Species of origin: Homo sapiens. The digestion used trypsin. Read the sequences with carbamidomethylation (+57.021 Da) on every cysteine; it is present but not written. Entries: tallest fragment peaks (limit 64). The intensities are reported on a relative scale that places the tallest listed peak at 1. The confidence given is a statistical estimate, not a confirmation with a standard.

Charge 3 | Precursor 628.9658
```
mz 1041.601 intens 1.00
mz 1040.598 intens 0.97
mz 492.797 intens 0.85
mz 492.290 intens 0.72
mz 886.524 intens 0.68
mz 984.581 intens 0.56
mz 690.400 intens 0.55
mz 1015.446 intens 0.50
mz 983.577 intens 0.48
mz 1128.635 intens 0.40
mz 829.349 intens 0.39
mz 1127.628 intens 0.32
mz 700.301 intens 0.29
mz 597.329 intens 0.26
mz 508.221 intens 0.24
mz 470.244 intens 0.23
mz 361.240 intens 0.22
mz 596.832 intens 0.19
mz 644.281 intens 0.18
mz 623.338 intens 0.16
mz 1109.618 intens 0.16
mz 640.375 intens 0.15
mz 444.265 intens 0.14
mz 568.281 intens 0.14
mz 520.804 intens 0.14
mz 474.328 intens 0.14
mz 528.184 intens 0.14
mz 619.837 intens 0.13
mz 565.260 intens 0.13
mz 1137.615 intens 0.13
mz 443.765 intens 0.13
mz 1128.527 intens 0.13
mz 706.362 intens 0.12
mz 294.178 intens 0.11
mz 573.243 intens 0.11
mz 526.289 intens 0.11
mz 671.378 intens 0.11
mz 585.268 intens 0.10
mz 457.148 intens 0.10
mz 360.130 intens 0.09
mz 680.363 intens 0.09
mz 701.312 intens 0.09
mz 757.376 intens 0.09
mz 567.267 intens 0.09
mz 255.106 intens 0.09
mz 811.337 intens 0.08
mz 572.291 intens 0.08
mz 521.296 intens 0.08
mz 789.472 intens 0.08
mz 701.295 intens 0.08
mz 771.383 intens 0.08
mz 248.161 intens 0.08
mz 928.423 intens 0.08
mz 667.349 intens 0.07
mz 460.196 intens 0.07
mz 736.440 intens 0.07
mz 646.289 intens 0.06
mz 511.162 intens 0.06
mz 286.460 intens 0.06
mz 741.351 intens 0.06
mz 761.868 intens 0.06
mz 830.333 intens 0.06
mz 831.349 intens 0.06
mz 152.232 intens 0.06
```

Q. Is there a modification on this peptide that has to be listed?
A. No, none.

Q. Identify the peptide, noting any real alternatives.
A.
1) ANCQAVILSVEDDTGHR 0.99

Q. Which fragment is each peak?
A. 1015.446 y9, 829.349 y7, 700.301 y6, 508.221 y9++, 470.244 y4, 644.281 b6, 528.184 b5-NH3, 1128.527 y10, 706.362 y13++, 585.268 y5, 457.148 b4-NH3, 360.130 int(CQA), 757.376 b7, 567.267 y5-H2O, 811.337 y7-H2O, 928.423 y8, 761.868 y14-NH3++